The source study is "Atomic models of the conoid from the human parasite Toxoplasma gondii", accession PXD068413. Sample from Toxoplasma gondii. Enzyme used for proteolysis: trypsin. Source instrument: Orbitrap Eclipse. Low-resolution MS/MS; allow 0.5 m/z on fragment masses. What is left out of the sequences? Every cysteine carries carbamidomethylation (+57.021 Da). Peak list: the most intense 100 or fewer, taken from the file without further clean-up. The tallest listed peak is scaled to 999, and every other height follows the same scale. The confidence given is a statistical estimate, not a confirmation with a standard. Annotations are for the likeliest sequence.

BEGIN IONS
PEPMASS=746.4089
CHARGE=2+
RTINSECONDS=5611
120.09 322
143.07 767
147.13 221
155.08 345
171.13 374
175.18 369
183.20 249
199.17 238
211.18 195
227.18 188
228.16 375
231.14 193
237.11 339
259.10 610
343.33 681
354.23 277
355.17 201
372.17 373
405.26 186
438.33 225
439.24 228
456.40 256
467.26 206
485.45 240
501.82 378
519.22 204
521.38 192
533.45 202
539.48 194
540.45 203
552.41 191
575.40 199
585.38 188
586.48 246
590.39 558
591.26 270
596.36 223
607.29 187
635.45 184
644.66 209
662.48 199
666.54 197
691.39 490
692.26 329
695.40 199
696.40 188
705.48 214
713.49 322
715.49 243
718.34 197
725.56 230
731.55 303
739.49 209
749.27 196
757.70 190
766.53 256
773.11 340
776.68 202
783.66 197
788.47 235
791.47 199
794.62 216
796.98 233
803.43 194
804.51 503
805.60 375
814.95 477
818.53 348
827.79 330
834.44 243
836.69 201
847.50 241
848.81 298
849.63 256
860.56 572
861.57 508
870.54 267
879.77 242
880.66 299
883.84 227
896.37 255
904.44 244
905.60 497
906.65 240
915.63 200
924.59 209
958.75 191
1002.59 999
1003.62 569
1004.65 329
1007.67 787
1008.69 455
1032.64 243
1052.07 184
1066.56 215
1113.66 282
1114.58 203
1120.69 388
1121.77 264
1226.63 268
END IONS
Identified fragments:
147.13 → y1+
343.33 → y3+
456.40 → y4+
585.38 → y5+
713.49 → y6+
860.56 → y7+
1007.67 → y8+
1120.69 → y9+
259.10 → b2+
372.17 → b3+
485.45 → b4+
228.16 → y2-H2O+
438.33 → y4-H2O+
354.23 → b3-H2O+
467.26 → b4-H2O+
231.14 → a2+
120.09 → F immonium
1008.69 → y8+ isotope
1121.77 → y9+ isotope
Proposed sequence: EEILFFQELPVK
Match probability: 0.99
Molecular formula: C72H110N14O20 | Calculated mass: 1490.8021 Da | Precursor error: +0.8 ppm | Backbone bonds with an ion: 9 of 11 | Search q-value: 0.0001 | From protein: Spindle assembly abnormal protein 6 N-terminal domain-containing protein (TGME49_306430, S8F1W0) | Protein positions: 415-426 | Species: Toxoplasma gondii | Observed mass: 1490.803 Da | Order not fixed by the main ion series: P10-V11